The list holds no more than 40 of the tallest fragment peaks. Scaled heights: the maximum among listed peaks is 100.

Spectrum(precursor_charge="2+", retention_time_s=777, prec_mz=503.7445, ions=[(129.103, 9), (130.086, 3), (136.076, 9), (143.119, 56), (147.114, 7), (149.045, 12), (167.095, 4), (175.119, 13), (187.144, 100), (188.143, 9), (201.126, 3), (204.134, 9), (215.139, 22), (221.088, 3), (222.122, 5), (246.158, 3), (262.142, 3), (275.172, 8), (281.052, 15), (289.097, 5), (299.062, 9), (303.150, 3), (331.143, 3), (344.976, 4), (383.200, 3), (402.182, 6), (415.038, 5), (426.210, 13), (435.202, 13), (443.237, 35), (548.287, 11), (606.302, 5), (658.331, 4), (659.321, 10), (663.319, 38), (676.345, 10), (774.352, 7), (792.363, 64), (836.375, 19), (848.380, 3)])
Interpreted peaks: 147.114: y1+ +K, 204.134: y2+ +G, 275.172: y3+ +A, 435.202: y4+ +C[Carbamidomethyl], 548.287: y5+ +L, 676.345: y6+ +Q, 836.375: y7+ +C[Carbamidomethyl], 331.143: b2+ +[Carbamidomethyl]-LC[Carbamidomethyl], 129.103: y1-H2O+, 130.086: y1-NH3+, 659.321: y6-NH3+, 143.119: a1+, 303.150: a2+, 289.097: int(C[Carbamidomethyl]AG), 402.182: int(C[Carbamidomethyl]QL)
Candidate: [Carbamidomethyl]-LC[Carbamidomethyl]QLC[Carbamidomethyl]AGK
Conf.: 0.85
Could also be: none close
Precursor error: +0.9 ppm
Matched intensity: 31%
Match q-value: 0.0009
Protein: Serotransferrin (TF, Q29443)
Precursor neutral mass: 1005.474 Da

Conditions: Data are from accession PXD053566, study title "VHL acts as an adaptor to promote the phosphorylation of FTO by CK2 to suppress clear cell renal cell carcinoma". Material from Homo sapiens was analysed. Peptides separated by nano-LC and analysed on a Q Exactive HF-X with nanospray ESI; full scan m/z 350-1500 at 60000 resolution, top-40 HCD MS/MS at 15000 resolution, NCE 27%. Digestion enzyme: trypsin. For these spectra the fragmentation method was HCD.